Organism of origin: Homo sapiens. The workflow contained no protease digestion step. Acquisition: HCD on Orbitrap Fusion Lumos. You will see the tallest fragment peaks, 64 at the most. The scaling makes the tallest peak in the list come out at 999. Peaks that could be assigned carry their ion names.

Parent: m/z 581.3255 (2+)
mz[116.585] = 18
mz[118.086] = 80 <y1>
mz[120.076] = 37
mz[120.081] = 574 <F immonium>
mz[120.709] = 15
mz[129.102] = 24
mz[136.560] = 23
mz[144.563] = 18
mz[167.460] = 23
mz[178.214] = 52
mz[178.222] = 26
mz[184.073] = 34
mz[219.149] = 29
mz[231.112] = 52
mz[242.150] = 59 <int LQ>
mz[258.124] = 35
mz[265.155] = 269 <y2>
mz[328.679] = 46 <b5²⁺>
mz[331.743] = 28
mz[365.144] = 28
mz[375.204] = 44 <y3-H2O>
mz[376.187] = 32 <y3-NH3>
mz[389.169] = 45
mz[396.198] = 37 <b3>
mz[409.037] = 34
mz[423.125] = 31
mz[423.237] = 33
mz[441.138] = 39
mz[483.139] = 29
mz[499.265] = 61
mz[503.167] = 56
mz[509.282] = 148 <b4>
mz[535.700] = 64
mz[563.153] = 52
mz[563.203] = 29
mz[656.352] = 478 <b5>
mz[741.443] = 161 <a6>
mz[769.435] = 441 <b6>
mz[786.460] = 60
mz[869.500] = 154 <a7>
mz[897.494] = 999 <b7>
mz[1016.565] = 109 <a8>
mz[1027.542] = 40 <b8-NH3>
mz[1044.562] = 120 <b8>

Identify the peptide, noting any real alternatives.
(pyro)-QQRLFLQFV (near certain, 99%)